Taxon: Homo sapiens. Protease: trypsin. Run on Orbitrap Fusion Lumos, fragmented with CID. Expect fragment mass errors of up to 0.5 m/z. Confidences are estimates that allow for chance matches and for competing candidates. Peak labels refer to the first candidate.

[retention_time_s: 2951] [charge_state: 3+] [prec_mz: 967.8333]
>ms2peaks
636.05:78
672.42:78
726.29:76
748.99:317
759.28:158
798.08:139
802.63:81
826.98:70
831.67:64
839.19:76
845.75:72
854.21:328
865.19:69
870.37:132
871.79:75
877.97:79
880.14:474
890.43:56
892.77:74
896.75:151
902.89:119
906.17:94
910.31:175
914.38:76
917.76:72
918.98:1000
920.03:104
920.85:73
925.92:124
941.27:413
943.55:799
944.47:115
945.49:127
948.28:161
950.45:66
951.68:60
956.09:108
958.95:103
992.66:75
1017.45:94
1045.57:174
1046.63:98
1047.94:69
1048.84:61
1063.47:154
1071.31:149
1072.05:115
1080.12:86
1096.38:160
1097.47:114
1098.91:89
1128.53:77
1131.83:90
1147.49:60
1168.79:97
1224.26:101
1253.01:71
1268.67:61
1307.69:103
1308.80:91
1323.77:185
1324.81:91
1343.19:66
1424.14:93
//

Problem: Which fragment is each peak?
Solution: 726.29 (b(5)) | 748.99 (y(12)-H3PO4²⁺ or y(11)²⁺) | 798.08 (y(12)²⁺) | 854.21 (y(13)²⁺ or b(6)) | 880.14 (b(14)-H3PO4²⁺) | 902.89 (y(14)²⁺) | 948.28 (y(7)) | 950.45 (b(7)-H2O) | 992.66 (b(16)-H3PO4²⁺) | 1045.57 (y(8)) | 1046.63 (y(8) iso1) | 1098.91 (b(17)²⁺) | 1307.69 (b(10)) | 1308.80 (b(10) iso1)

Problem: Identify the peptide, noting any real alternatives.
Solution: [+229.1629]-ALQALQNEPIPERS[+79.9663]PQNGESGK[+229.1629]
Chance of being right: 98%